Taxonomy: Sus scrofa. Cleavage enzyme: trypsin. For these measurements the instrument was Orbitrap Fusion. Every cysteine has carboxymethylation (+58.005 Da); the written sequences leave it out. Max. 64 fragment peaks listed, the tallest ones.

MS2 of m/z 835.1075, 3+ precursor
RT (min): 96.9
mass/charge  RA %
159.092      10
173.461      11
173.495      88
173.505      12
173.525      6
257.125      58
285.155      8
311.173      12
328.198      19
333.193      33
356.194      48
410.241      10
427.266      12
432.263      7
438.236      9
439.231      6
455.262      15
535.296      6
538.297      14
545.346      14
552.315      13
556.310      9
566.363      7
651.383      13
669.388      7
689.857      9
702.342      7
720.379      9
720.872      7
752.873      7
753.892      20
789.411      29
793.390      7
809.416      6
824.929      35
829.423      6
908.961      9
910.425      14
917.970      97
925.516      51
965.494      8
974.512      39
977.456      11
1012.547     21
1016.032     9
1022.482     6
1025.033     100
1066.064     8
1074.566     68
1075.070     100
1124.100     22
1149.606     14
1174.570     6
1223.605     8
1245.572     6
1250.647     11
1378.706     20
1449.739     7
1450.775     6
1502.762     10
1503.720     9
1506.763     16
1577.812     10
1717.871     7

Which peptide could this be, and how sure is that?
{"AGQVVTIWAAGAGATHSPPADLVWK": 0.99}

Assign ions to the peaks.
| m/z | ion |
|---|---|
| 159.092 | W immonium |
| 257.125 | b3 |
| 285.155 | int GQV |
| 328.198 | a4 |
| 333.193 | y2 |
| 356.194 | b4 |
| 427.266 | a5 |
| 432.263 | y3 |
| 438.236 | b5-NH3 |
| 455.262 | b5 |
| 538.297 | b6-H2O |
| 545.346 | y4 |
| 556.310 | b6 |
| 651.383 | b7-H2O |
| 669.388 | b7 |
| 689.857 | y13++ |
| 753.892 | y15++ |
| 789.411 | y16++ |
| 824.929 | y17++ |
| 908.961 | y18-H2O++ |
| 917.970 | y18++ |
| 925.516 | y8 |
| 965.494 | y19-H2O++ |
| 974.512 | y19++ |
| 1012.547 | y9 |
| 1016.032 | y20-H2O++ |
| 1025.033 | y20++ |
| 1066.064 | y21-NH3++ |
| 1074.566 | y21++ |
| 1075.070 | y21++ isotope |
| 1124.100 | y22++ |
| 1149.606 | y10 |
| 1250.647 | y11 |
| 1378.706 | y13 |
| 1449.739 | y14 |
| 1506.763 | y15 |
| 1577.812 | y16 |

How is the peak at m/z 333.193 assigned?
m/z 333.193 is identified as y2, representing the last 2 residues (WK), charge 1+.